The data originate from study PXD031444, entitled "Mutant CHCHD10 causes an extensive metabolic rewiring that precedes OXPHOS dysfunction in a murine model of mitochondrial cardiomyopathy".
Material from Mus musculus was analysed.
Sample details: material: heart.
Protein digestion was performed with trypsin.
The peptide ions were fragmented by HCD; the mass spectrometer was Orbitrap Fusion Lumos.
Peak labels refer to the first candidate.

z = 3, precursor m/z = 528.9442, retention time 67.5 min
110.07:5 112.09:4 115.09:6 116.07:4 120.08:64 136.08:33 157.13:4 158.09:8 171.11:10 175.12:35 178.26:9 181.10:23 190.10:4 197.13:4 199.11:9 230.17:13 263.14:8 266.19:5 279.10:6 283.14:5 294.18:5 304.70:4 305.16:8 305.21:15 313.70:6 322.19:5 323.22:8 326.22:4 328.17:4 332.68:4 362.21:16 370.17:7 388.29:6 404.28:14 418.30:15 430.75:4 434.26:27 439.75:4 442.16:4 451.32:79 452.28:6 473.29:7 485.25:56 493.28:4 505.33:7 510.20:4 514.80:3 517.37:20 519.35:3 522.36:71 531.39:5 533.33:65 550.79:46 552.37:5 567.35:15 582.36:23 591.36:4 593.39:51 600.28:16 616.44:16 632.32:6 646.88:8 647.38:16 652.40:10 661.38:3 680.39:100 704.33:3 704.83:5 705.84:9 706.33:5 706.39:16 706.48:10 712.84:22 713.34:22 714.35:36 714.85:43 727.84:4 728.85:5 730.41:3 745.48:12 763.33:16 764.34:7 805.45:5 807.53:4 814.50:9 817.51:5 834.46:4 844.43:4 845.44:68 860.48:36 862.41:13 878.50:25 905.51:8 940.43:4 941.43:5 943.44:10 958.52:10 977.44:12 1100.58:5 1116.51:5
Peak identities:
175.12  y1 +R
322.19  y2 +F
485.25  y3 +Y
600.28  y4 +D
862.41  y6 +VY
977.44  y7 +D
452.28  b1 +(tmtpro)-F
304.70  b2 2+ +R
362.21  b3 2+ +D
493.28  b5 2+ +VY
1100.58  b6 +D
550.79  b6 2+
632.32  b7 2+ +Y
158.09  y1-NH3
305.16  y2-NH3
1116.51  y8-NH3
591.36  b2-NH3
805.45  b4-NH3
442.16  internal YDY
112.09  imm R-NH3
120.08  imm F
136.08  imm Y
305.21  tag ion
Sequence: (tmtpro)-FRDVYDYFR
ID confidence: 0.99
Monoisotopic mass: 1583.8057 Da | Matched intensity: 24% | Backbone bonds with an ion: 7 of 8 | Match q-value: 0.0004 | Source protein: Protein farnesyltransferase/geranylgeranyltransferase type-1 subunit alpha (Fnta, Q61239) | Precursor neutral mass: 1583.811 Da | Order not fixed by the main ion series: V4-Y5
Likely interfering peptide: (tmtpro)-EVFPTLAAK(tmtpro) (3+, m/z 528.66): y1 451.32, y2 522.36, b2 533.33, y3 593.39, b3 680.39, y4 706.48, y5 807.53, b5 878.50